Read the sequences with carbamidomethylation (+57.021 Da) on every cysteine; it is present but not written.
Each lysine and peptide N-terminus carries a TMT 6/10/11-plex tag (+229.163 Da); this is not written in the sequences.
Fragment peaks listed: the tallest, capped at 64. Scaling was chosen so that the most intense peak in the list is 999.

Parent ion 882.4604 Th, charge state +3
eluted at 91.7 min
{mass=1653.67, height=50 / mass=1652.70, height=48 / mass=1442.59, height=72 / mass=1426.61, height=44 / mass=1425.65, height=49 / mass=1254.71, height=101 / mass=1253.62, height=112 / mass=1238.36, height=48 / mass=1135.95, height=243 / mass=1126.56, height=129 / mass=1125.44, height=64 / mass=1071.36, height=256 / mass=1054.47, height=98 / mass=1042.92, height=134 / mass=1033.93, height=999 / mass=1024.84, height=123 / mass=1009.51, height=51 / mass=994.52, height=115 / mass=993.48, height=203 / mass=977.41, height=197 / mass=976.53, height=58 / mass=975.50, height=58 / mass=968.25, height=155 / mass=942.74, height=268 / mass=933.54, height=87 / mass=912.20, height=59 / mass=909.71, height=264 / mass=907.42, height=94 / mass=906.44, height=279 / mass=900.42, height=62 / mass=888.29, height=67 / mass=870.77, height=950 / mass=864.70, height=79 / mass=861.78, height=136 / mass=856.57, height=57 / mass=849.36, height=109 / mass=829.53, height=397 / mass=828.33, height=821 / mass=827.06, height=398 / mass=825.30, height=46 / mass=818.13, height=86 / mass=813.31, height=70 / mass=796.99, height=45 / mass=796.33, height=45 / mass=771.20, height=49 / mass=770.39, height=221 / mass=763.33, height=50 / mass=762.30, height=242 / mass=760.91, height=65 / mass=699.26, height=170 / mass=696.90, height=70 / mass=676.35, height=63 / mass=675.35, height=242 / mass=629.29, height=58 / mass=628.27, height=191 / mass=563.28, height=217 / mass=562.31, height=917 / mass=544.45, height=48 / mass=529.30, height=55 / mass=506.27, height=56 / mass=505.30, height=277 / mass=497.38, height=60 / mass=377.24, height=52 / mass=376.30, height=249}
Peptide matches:
- EGLVAEPEAQGDGGLSGSSLGEK | firm, 99%
Modified residues: only the fixed ones | Chemical formula: C106[13C]8H187N27[15N]2O42 | Calculated monoisotopic mass: 2644.3597 Da | Matched intensity: 86% | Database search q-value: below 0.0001 | Species: Mus musculus | Neutral mass: 2644.359 Da | Stretches of unproven order: E1-L3, P7-E8, G11-D12
Assigned peaks: 1033.93: b20-H2O++ | 870.77: b16++ | 562.31: y3 | 828.33: b6 | 827.06: b15++ | 906.44: y7 | 505.30: y2 | 942.74: b18++ | 909.71: y17++ | 1071.36: b21++ | 376.30: y1 | 1135.95: b22++ | 762.30: y5 | 675.35: y4 | 770.39: b14++ | 563.28: y3 iso1 | 993.48: y8 | 977.41: b19-H2O++ or b19-NH3++ | 628.27: b4 | 699.26: b5 | 1042.92: b20++ | 1126.56: b22-H2O++ | 994.52: y8 iso1 | 1253.62: b10 | 849.36: y6 | 1254.71: b10 iso1 | 1054.47: b8 | 933.54: b18-H2O++ | 818.13: b15-H2O++ | 696.90: y13++ | 760.91: y14++ | 1125.44: b9 | 676.35: y4 iso1 | 900.42: y17-H2O++ | 497.38: y8++ | 976.53: y8-NH3 | 629.29: b4 iso1 | 975.50: y8-H2O | 506.27: y2 iso1 | 529.30: b3 | 377.24: y1 iso1 | 1009.51: y19++ | 763.33: y5 iso1 | 1653.67: b15 iso1 | 1425.65: b12 | 1652.70: b15 | 796.33: y15++ | 1426.61: b12 iso1

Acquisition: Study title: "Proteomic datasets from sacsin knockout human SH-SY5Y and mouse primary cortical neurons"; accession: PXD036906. Source species: Mus musculus. Proteins were subjected to digestion with trypsin. Acquired with CID fragmentation. Fragment masses are of low resolution, good to about 0.5 m/z.